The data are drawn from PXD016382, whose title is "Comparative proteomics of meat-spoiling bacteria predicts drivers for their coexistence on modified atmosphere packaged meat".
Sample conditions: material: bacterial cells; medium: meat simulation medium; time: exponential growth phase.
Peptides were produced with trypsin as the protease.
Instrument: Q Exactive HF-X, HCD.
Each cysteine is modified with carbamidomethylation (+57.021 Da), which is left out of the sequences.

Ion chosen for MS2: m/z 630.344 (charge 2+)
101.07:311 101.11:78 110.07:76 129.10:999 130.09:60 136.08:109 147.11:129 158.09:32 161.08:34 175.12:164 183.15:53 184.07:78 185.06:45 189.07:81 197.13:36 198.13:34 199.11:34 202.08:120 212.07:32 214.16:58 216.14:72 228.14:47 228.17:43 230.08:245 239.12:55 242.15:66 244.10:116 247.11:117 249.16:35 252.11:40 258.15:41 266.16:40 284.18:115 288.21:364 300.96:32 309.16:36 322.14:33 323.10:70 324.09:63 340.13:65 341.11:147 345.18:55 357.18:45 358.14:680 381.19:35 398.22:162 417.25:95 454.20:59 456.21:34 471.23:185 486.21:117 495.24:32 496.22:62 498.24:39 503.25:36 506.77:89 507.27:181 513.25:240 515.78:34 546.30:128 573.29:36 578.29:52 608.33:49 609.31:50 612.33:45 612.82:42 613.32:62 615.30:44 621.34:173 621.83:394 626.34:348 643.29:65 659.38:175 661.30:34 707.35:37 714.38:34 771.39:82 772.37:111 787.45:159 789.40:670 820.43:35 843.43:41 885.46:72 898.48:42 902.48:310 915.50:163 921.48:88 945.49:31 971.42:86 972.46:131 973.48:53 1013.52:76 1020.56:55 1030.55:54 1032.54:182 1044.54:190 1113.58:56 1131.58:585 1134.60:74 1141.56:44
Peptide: KSEQQLEELR [99%]
Mods: none; Elemental formula: C52H90N16O20; Matched intensity: 29%; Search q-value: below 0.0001; Species: Carnobacterium divergens; Observed mass: 1258.673 Da; Residues the ladder does not order: none
Peak identities:
101.07	immonium Q
101.11	a1
158.09	y1-NH3
175.12	y1
198.13	b2-H2O
199.11	b2-NH3
216.14	b2
288.21	y2
345.18	b3
417.25	y3
456.21	b4-NH3
546.30	y4
621.34	prec-H2O²⁺
621.83	prec-NH3²⁺
659.38	y5
714.38	b6
787.45	y6
843.43	b7
898.48	y7-NH3
915.50	y7
1044.54	y8
1113.58	y9-H2O
1131.58	y9
Probably mixed in: NDQLYIDNHK, 2+, precursor 630.31. Ions: y1 147.11, b2 230.08, y2 284.18, b3 358.14, y3 398.22, b4 471.23, y4 513.25, y5 626.34, y6 789.40, y7 902.48, y8 1030.55